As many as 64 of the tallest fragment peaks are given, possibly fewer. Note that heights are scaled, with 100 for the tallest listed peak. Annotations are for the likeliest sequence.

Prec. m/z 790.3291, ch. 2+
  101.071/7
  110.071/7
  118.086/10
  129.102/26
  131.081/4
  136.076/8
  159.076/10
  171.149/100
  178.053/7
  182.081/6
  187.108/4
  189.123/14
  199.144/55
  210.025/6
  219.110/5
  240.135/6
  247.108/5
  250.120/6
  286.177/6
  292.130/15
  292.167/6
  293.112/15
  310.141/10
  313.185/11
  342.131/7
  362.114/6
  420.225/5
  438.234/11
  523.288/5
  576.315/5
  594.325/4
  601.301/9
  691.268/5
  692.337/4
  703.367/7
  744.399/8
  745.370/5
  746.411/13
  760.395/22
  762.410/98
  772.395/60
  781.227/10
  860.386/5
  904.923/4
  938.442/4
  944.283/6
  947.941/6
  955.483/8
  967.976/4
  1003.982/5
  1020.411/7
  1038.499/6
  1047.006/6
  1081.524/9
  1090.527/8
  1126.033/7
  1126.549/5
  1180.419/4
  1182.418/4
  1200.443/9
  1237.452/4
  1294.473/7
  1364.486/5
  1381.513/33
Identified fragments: y1 at 182.081, y2 at 310.141, y3 at 438.234, y4 at 601.301, y7 at 860.386, y8 at 1020.411, y10 at 1237.452, y11 at 1294.473, y12 at 1381.513, y12^2+ at 691.268, b2 at 199.144, b3 at 286.177, y2-18 at 292.130, y2-17 at 293.112, y3-18 at 420.225, y12-17 at 1364.486, a2 at 171.149, SGGC(cam) internal at 362.114, Q immonium at 101.071, Y immonium at 136.076
Peptide candidates:
* VVSGGC(cam)C(cam)GSDYKQY (0.99)
PTMs: carbamidomethylation on C6 and carbamidomethylation on C7
Calculated monoisotopic mass: 1578.6443 Da
Error: -0.4 ppm
Explained intensity: 41%
Protein match: Flotillin-2 (FLOT2, Q14254)
Location: 14-27
Precursor neutral mass: 1578.644 Da

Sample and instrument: The sample comes from Homo sapiens. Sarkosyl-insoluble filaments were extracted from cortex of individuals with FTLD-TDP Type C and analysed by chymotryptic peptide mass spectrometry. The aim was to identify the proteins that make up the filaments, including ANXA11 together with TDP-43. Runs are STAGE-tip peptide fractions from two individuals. The sample: material: prefrontal cortex, sarkosyl-insoluble filament extract; clinical group: FTLD-TDP type C; extract: sarkosyl-insoluble, chymotrypsin digest; fraction: 2. The digest was prepared with chymotrypsin. The fragmentation method was HCD, and the measurements were made on Q Exactive Plus.